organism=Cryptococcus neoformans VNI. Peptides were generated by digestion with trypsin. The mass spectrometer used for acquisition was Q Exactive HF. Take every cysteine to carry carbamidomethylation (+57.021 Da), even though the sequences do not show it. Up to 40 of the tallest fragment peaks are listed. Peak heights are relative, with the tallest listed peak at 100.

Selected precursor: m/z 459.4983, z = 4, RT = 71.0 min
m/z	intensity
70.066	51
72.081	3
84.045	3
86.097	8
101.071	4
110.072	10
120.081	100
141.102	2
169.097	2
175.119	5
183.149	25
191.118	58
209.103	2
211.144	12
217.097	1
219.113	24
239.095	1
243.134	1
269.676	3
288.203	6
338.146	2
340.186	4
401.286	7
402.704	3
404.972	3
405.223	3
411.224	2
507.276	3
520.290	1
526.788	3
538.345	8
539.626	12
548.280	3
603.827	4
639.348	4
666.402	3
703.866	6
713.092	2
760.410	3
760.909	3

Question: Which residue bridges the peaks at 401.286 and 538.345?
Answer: That is a gap of 137.059, so it matches histidine (H) (residue mass 137.059).

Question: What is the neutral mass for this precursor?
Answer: 1833.964 Da, where the mass equals 4 times (m/z − 1.00728).

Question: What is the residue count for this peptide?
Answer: Length: 15 residues.

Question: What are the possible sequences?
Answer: FAPLEAHQQFQHILR
Est. probability: 0.99

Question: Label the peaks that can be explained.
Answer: 70.066 -> immonium P | 84.045 -> immonium E-H2O | 86.097 -> immonium L/I | 101.071 -> immonium Q | 110.072 -> immonium H | 120.081 -> immonium F | 141.102 -> int AP-CO | 169.097 -> int AP | 175.119 -> y1 | 183.149 -> int PL-CO | 191.118 -> a2 | 209.103 -> int AH | 211.144 -> int PL | 219.113 -> b2 | 243.134 -> int LE | 269.676 -> y4²⁺ | 288.203 -> y2 | 338.146 -> int EAH | 340.186 -> int PLE | 401.286 -> y3 | 404.972 -> y13⁴⁺ | 405.223 -> y13⁴⁺ M+1 | 411.224 -> int APLE | 507.276 -> y12³⁺ | 526.788 -> y8-NH3²⁺ | 538.345 -> y4 | 539.626 -> y13³⁺ | 548.280 -> int PLEAH | 603.827 -> y9²⁺ | 639.348 -> y10²⁺ | 666.402 -> y5 | 703.866 -> y11²⁺ | 760.410 -> y12²⁺ | 760.909 -> y12²⁺ M+1